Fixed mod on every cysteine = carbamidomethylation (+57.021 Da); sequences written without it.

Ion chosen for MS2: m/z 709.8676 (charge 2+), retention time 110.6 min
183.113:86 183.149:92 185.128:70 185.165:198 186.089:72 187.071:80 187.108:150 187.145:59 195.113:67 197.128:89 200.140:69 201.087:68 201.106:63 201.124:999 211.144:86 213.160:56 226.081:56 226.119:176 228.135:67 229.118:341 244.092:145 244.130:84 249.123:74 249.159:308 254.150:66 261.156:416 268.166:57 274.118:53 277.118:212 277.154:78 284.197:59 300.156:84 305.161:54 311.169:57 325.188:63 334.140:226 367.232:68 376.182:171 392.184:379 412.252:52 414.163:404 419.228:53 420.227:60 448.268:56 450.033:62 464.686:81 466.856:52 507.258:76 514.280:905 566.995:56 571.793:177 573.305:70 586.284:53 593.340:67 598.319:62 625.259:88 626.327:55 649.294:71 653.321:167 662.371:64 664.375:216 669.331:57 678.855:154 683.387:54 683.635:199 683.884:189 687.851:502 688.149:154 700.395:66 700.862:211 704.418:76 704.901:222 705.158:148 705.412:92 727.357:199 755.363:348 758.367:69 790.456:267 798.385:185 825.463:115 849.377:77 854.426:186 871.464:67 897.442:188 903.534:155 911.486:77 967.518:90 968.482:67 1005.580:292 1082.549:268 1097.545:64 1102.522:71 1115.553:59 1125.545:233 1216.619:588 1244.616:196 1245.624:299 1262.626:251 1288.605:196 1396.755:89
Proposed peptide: IYDLVEAITGFR and a sodium ion in place of a proton (+21.982 Da), position not fixed by the fragments, 0.90
Ions assigned: 249.159 a2+ | 277.154 b2+ | 305.161 y2-NH3+ | 414.163 b3+ | 571.793 y10++ | 593.340 y5+ | 598.319 a5+ | 626.327 b5+ | 653.321 y11++ | 664.375 y6+ | 700.862 prec-H2O++ | 755.363 b6+ | 1005.580 y9+ | 1097.545 b10+ | 1125.545 y10-NH3+ | 1216.619 a11+ | 1244.616 b11+ | 1245.624 b11+ isotope | 1288.605 y11-NH3+

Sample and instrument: Experimental condition: organism: Escherichia coli prey with Bdellovibrio bacteriovorus predator; strain: B. bacteriovorus HD100 Δbd0875 on E. coli S17-1; material: empty bdelloplasts enriched by Percoll gradient; genotype: predator deletion of bd0875 (MIDAS adhesin). The digestion used trypsin. Acquisition details: instrument Q Exactive, fragmentation HCD.